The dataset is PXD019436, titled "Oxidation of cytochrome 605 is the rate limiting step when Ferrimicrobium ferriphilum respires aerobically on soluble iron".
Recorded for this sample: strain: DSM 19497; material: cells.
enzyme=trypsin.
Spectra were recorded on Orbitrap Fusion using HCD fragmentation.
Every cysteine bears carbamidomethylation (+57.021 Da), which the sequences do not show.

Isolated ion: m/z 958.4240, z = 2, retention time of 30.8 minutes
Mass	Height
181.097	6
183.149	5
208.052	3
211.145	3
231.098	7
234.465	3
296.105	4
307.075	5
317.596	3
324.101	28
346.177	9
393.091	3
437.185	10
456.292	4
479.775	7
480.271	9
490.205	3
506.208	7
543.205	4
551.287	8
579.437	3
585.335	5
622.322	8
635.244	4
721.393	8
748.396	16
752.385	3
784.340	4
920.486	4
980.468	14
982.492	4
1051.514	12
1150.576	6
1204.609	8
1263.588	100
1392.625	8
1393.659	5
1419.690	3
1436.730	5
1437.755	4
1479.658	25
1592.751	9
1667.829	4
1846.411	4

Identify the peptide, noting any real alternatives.
YCLSEPDAGSDVAAMTTK [secure]

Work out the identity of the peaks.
{"296.105": "a2", "324.101": "b2", "437.185": "b3", "506.208": "b4-H2O", "543.205": "int. PDAGSD", "551.287": "y5", "622.322": "y6", "635.244": "b5-H2O", "721.393": "y7", "980.468": "y10", "1051.514": "y11", "1263.588": "y13", "1392.625": "y14", "1479.658": "y15", "1592.751": "y16"}